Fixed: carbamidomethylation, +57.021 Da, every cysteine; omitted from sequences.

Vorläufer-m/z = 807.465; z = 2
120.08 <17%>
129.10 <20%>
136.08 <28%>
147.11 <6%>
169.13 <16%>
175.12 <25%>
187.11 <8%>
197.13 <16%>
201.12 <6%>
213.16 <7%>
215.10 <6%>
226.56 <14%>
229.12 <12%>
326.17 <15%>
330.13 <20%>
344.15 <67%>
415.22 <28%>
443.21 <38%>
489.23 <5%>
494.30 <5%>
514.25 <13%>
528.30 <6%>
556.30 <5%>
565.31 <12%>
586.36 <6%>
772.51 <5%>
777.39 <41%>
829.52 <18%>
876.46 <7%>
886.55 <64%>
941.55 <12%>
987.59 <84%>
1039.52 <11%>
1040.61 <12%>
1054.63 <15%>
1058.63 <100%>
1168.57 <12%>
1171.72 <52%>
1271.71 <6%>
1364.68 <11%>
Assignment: IDDVLATGGTALALKR
Match confidence: 99%
PTMs: none | Formula: C70H124N20O23 | Calculated mass: 1612.9148 Da | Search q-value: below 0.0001 | Species: Fervidobacterium pennivorans | Peptide ends: one end was not made by the enzyme
What each peak is:
120.08 <17%> unknown
129.10 <20%> unknown
136.08 <28%> unknown
147.11 <6%> unknown
169.13 <16%> unknown
175.12 <25%> y1
187.11 <8%> int. DV-CO
197.13 <16%> unknown
201.12 <6%> a2
213.16 <7%> int. VL
215.10 <6%> int. DV
226.56 <14%> unknown
229.12 <12%> b2
326.17 <15%> unknown
330.13 <20%> int. DDV
344.15 <67%> b3
415.22 <28%> a4
443.21 <38%> b4
489.23 <5%> unknown
494.30 <5%> y10^2
514.25 <13%> unknown
528.30 <6%> a5
556.30 <5%> b5
565.31 <12%> unknown
586.36 <6%> y12^2
772.51 <5%> y7
777.39 <41%> unknown
829.52 <18%> y8
876.46 <7%> unknown
886.55 <64%> y9
941.55 <12%> unknown
987.59 <84%> y10
1039.52 <11%> unknown
1040.61 <12%> unknown
1054.63 <15%> unknown
1058.63 <100%> y11
1168.57 <12%> unknown
1171.72 <52%> y12
1271.71 <6%> unknown
1364.68 <11%> unknown

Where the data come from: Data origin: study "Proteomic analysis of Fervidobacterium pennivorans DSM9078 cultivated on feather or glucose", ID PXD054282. The analysed material came from Fervidobacterium pennivorans DSM 9078. Sample conditions: strain: DSM 9078; genome: CP003260. Protein cleavage by trypsin. Source instrument: Orbitrap Exploris 480.